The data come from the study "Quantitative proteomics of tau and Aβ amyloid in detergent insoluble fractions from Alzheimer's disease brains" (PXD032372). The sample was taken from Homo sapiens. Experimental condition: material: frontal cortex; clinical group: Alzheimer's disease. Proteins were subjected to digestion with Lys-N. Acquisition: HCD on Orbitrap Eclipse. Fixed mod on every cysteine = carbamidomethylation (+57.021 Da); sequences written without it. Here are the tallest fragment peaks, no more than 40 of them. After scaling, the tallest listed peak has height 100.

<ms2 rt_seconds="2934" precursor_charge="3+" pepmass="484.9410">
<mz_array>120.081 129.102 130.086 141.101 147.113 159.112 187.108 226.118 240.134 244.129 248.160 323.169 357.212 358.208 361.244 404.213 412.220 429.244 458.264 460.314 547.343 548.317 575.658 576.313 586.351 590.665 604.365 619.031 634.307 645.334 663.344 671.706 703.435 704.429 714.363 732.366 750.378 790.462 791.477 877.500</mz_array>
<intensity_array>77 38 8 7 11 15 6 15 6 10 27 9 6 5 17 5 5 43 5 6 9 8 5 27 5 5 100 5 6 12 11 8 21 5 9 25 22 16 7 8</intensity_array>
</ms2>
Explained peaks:
y1+: 147.11
y2+: 248.16
y3+: 361.24
y4+: 460.31
y5+: 547.34
y6+: 604.37
y7+: 703.44
y8+: 790.46
y9+: 877.50
b4+: 358.21
b5+: 429.24
b6+: 576.31
b7+: 663.34
b8+: 750.38
y1-H2O+: 129.10
y1-NH3+: 130.09
y6-H2O+: 586.35
b5-NH3+: 412.22
b7-H2O+: 645.33
b7-H2O++: 323.17
b8-H2O+: 732.37
a6+: 548.32
internal-SV-CO: 159.11
internal-SV: 187.11
internal-SVG-H2O: 226.12
internal-SVG: 244.13
internal-GSVI: 357.21
F immonium: 120.08
Call: KASAAFSSVGSVITK [99%]
Modifications: none | Formula: C64H109N17O21 | Precursor error: +1.9 ppm | Intensity explained: 89% | Bonds covered: 11 of 14 | Protein match: Tumor protein D52 (TPD52, P55327) | Position in protein: 149-163